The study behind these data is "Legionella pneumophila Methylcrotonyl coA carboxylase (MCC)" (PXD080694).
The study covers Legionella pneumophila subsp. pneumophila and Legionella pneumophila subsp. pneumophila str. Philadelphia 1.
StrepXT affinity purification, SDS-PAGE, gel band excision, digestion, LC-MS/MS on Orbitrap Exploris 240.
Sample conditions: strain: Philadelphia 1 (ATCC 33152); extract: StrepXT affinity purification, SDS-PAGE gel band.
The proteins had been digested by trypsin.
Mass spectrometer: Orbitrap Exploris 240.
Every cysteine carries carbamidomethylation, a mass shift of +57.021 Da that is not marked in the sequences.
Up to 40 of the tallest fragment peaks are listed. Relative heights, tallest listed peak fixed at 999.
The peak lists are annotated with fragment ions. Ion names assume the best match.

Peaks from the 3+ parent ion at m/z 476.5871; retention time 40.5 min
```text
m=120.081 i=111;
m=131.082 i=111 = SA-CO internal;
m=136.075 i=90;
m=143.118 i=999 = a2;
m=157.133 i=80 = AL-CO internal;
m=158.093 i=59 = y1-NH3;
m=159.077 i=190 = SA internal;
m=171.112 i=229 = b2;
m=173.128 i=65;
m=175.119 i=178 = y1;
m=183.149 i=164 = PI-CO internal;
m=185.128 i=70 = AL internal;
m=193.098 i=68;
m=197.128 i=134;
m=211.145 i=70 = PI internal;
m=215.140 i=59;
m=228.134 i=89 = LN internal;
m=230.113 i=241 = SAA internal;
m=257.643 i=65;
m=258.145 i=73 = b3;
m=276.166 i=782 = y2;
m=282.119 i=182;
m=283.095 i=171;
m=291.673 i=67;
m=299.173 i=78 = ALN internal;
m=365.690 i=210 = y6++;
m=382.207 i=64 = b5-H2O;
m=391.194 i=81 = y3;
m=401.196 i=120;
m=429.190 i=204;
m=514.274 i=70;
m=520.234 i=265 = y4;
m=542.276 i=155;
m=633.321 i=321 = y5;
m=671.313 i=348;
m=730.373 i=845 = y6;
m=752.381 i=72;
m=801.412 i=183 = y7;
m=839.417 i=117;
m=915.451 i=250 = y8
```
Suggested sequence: GLSAALNAPIEDTR (99%)
Molecular formula: C60H102N18O22 | Error: -1.5 ppm | Share of listed intensity explained: 73% | Bond coverage: 10 of 13 | Source protein: Propionyl CoA carboxylase beta subunit (lpg1827, Q5ZUH1) | Location: 516-529 | Protein's organism: Legionella pneumophila | Residues whose order the peaks leave open: G1-L2, A4-L6